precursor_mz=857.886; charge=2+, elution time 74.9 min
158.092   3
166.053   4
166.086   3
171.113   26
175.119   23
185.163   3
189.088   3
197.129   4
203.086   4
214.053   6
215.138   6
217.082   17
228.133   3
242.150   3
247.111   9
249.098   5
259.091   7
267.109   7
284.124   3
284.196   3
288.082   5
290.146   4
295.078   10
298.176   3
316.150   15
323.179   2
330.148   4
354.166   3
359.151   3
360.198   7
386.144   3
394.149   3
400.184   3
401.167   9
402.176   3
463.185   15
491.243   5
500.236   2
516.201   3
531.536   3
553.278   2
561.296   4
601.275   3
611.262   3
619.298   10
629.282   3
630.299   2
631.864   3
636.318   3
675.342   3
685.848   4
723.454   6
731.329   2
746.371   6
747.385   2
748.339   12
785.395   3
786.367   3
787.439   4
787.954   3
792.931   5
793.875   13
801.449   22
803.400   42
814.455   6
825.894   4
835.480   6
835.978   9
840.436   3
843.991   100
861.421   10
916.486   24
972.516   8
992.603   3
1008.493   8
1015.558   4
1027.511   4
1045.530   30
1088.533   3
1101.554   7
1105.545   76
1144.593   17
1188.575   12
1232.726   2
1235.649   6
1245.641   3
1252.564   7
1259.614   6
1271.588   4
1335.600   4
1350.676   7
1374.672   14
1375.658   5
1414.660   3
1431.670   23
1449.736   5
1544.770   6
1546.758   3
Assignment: SEVM[+15.9949]M[+15.9949]PFLEQMGQR
Confidence: 99%
Intensity explained: 26%
Bond coverage: 11 of 13
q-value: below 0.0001
Protein match: GTPase Era (era, Q1LKN2)
Position in protein: 147-160
Protein's organism: Cupriavidus metallidurans
Precursor neutral mass: 1713.757 Da
Residues the ladder does not order: S1-E2, G12-Q13
Peak labels: y1-NH3 (158.092); y1 (175.119); a2 (189.088); b2 (217.082); b3 (316.150); y3 (360.198); b4 (463.185); y4 (491.243); y9++ (553.278); y5 (619.298); y6 (748.339); y7 (861.421); y8 (1008.493); y9 (1105.545); y10-CH4SO (1188.575)

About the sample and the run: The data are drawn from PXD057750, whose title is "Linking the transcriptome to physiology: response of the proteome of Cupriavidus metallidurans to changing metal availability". The sample was taken from Cupriavidus metallidurans CH34. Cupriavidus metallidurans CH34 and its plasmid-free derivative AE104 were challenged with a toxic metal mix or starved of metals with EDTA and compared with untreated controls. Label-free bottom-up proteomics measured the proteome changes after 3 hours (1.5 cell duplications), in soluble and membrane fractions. Experimental condition: medium: Tris-buffered mineral salt medium with sodium gluconate. The peptides come from proteins digested with trypsin. Run on Orbitrap Exploris 480, fragmented with HCD.